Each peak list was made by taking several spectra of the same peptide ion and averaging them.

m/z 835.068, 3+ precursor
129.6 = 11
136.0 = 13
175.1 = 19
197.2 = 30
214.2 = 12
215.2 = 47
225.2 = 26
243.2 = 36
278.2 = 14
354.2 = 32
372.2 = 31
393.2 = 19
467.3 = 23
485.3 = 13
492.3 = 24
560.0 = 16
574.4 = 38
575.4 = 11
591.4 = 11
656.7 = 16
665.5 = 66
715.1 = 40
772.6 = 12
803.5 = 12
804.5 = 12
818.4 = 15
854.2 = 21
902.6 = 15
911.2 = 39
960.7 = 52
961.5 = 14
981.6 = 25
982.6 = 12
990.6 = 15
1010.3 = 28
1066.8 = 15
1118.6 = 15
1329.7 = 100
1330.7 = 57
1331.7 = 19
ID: ELELVVNYDVPNHYEDYVHR
Reliability: confident, 99%
Formula: C113H163N29O36; Backbone bonds with an ion: 14 of 19; Residues the ladder does not order: E1-L2, P11-N12, E15-D16, Y17-H19
Annotation: 136.0 is imm. Y; 175.1 is y1; 215.2 is a2; 225.2 is b2-H2O; 243.2 is b2; 354.2 is b3-H2O; 372.2 is b3; 393.2 is y3-H2O; 467.3 is b4-H2O; 485.3 is b4; 560.0 is y8 2+; 574.4 is y4; 575.4 is y4 isotope; 665.5 is y10 2+; 715.1 is y11 2+; 772.6 is y12 2+; 818.4 is y6; 854.2 is y13 2+; 911.2 is y14 2+; 960.7 is y15 2+; 981.6 is y7; 982.6 is y7 isotope; 1010.3 is y16 2+; 1066.8 is y17 2+; 1118.6 is y8; 1329.7 is y10; 1330.7 is y10 isotope

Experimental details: The biological source of the sample is Zea mays. Fragmentation was carried out by HCD. Low-resolution MS/MS; allow 0.5 m/z on fragment masses.